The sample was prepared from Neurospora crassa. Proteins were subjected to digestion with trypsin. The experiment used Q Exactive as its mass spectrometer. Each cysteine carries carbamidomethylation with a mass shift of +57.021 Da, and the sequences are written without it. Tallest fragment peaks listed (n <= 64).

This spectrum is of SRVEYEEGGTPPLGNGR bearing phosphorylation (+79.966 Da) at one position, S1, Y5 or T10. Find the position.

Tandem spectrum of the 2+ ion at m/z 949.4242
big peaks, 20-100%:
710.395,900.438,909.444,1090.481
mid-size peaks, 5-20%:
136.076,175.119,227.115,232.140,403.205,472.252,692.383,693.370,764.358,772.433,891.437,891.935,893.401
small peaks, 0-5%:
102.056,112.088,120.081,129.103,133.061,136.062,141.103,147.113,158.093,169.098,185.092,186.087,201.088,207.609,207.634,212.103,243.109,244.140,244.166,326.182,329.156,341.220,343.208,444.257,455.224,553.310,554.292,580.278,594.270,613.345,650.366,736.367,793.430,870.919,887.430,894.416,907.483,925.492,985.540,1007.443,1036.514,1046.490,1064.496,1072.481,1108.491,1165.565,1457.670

Site = T10; peptide = SRVEYEEGGT(ph)PPLGNGR. Looking at b6 at 764.358, b7 at 893.401 and b9 at 1007.443, the match is with T10, not with Y5. Judged by b4 at 472.252, b6 at 764.358 and b7 at 893.401, the fit is to T10 and not to S1.

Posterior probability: 99%
Fragment assignments:
710.395  y7
900.438  precursor-H3PO4 2+
1090.481  b10-H3PO4
693.370  y7-NH3
175.119  y1
227.115  b2-NH3
136.076  Y immonium
472.252  b4
893.401  b7
232.140  y2
403.205  y4
764.358  b6
244.140  b2
907.483  y10-H3PO4
112.088  R-NH3 immonium
1007.443  b9
444.257  a4
455.224  b4-NH3
1036.514  y11-H3PO4
1165.565  y12-H3PO4
613.345  y6
102.056  E immonium
326.182  b3-NH3
736.367  a6
329.156  y3-NH3
594.270  b11-H3PO4 2+
1457.670  y14-H3PO4
343.208  b3
158.093  y1-NH3
793.430  y8-H3PO4